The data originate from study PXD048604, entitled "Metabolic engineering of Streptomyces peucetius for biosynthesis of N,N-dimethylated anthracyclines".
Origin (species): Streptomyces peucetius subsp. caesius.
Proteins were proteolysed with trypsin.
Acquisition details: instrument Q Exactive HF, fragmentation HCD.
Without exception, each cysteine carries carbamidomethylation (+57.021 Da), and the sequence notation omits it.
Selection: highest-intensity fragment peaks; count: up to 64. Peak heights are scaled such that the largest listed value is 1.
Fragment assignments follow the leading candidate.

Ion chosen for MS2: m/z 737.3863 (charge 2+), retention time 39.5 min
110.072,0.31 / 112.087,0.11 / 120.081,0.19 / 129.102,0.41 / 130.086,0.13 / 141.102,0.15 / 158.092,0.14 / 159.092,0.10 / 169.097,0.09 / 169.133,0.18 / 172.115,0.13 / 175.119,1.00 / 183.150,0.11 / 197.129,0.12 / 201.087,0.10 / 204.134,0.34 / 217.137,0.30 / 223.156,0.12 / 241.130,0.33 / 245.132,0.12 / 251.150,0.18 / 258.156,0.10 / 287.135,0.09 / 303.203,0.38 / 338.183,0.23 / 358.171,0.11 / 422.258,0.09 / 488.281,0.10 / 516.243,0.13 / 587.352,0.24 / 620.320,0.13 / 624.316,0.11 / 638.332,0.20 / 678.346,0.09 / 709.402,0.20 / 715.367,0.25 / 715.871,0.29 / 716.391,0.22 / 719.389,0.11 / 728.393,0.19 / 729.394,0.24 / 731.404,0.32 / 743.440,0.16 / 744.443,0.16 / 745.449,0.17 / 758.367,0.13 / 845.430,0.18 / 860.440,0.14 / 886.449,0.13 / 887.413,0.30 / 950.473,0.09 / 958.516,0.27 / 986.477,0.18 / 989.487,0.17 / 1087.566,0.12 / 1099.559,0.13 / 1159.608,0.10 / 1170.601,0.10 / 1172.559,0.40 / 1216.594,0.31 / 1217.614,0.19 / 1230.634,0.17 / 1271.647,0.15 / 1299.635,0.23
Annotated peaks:
175.119: y1
241.130: b2-17
1216.594: y10
887.413: b7
958.516: y8
587.352: y5
1299.635: b11
716.391: y6
986.477: b8
845.430: y7
1271.647: a11
158.092: y1-17
516.243: b4
1099.559: b9
758.367: b6
1087.566: y9
358.171: y3-17
112.087: imm R-17
258.156: b2
488.281: y4
1170.601: b10
287.135: y2-17
678.346: y11-17^2
Peptide call: TREELEEVLAER
ID confidence: 0.99
Modified residues: none
Elemental formula: C61H104N18O24
Theoretical neutral mass: 1472.7471 Da
Mass error: +7.4 ppm
Share of listed intensity explained: 38%
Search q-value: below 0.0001
Taxon: Streptomyces peucetius
Order not shown by the fragments: T1-R2